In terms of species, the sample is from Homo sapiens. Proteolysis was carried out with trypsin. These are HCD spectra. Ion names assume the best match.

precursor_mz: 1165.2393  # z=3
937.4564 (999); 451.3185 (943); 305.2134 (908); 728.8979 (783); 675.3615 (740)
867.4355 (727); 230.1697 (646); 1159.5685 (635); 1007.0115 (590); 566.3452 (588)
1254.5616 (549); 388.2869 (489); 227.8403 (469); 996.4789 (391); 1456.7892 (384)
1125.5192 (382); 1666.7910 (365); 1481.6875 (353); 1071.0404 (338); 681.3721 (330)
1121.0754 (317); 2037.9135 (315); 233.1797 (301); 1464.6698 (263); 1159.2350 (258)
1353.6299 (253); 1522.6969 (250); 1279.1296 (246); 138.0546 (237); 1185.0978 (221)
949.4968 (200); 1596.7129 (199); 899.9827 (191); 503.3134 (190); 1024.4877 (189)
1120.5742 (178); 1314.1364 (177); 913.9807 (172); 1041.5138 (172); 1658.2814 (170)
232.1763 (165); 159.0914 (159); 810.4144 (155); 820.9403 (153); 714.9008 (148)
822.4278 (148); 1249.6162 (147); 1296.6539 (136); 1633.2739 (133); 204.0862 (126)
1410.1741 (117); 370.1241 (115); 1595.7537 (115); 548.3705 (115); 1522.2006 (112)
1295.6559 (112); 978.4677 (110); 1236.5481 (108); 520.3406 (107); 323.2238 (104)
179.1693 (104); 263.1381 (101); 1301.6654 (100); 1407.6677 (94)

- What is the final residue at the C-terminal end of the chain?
  Lysine, written K.

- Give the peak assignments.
  imm W = 159.0914; whole tag = 305.2134; y(1) = 451.3185; b(2) = 503.3134; int(SK(+304.21)) = 520.3406; y(2) = 566.3452; b(4) = 675.3615; y(3) = 681.3721; b(8)++ = 728.8979; y(4) = 810.4144; b(10)++ = 820.9403; b(5) = 822.4278; y(5) = 867.4355; b(11)++ = 913.9807; b(6) = 937.4564; b(12)++ = 949.4968; y(6)-H2O = 978.4677; y(6) = 996.4789; b(13)++ = 1007.0115; b(7) = 1024.4877; b(14)++ = 1071.0404; b(15)++ = 1120.5742; b(15)++ M+1 = 1121.0754; y(7) = 1125.5192; precursor-H2O+++ = 1159.2350; precursor-NH3+++ = 1159.5685; b(16)++ = 1185.0978; y(8)-H2O = 1236.5481; b(17)++ = 1249.6162; y(8) = 1254.5616; y(17)++ = 1279.1296; b(18)++ = 1314.1364; y(9) = 1353.6299; y(19)++ = 1410.1741; b(8) = 1456.7892; b(21)++ = 1464.6698; y(10) = 1481.6875; b(22)++ = 1522.2006; b(22)++ M+1 = 1522.6969; y(11) = 1596.7129; y(15) = 2037.9135

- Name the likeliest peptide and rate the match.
  (+304.21)-PTGDFDSK(+304.21)PSWADQVEEEGEDDK(+304.21) [0.99]

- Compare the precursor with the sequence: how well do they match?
  m/z (calc) = 1165.2403; error = -0.8 ppm.

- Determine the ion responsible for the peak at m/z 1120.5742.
  That peak, m/z 1120.5742, is b(15)++: the first 15 residues (PTGDFDSKPSWADQV), charge 2+.

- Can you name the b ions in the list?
  b2, b4, b5, b6, b7, b8, b10, b11, b12, b13, b14, b15, b16, b17, b18, b21 and b22.